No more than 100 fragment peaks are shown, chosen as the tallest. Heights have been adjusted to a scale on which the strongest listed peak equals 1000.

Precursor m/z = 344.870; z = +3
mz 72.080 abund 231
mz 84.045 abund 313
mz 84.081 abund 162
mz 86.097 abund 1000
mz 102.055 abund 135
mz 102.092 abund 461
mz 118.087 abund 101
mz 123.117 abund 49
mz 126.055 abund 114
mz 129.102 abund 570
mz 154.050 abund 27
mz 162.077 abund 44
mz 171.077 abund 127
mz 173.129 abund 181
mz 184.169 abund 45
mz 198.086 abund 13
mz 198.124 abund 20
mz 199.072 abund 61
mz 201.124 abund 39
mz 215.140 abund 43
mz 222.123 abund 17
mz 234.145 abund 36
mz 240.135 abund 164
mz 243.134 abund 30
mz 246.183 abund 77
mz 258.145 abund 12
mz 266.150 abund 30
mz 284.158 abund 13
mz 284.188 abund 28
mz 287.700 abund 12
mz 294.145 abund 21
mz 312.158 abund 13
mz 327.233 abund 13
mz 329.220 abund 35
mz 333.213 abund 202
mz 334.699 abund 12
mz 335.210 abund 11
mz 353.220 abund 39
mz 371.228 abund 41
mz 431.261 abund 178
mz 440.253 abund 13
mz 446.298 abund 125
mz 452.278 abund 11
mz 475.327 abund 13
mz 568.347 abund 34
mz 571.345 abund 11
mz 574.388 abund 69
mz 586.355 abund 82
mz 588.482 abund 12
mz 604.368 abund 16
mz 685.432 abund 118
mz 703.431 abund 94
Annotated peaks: y1 +V 118.087; y2 +K 246.183; y3 +S 333.213; y4 +I 446.298; y5 +K 574.388; y5²⁺ 287.700; y6 +E 703.431; y8²⁺ +SI 452.278; y4-NH3²⁺ 215.140; y6-H2O 685.432; b2-H2O 199.072; b3-H2O 312.158; a1 102.055; internal-SI-CO 173.129; internal-SI 201.124; internal-EK-H2O 240.135; internal-IE 243.134; internal-EK 258.145; internal-KIS 329.220; internal-IEK-H2O 353.220; internal-IEK 371.228; imm. V 72.080; imm. E-H2O 84.045; imm. K-NH3 84.081; imm. L/I 86.097
Possible sequences:
  ESIEKISKV: very strong
PTMs: none | Chemical formula: C45H81N11O16 | Monoisotopic mass: 1031.5863 Da | Bonds covered: 7 of 8 | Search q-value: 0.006 | Protein: ER degradation-enhancing alpha-mannosidase-like protein 2 (EDEM2, Q9BV94) | Location: 398-406 | Neutral mass: 1031.588 Da

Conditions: The sample analysed here came from Homo sapiens. The sample: extract: MHC class I immunoprecipitated peptides. Prep note: protease digestion skipped. Acquisition was done on orbitrap.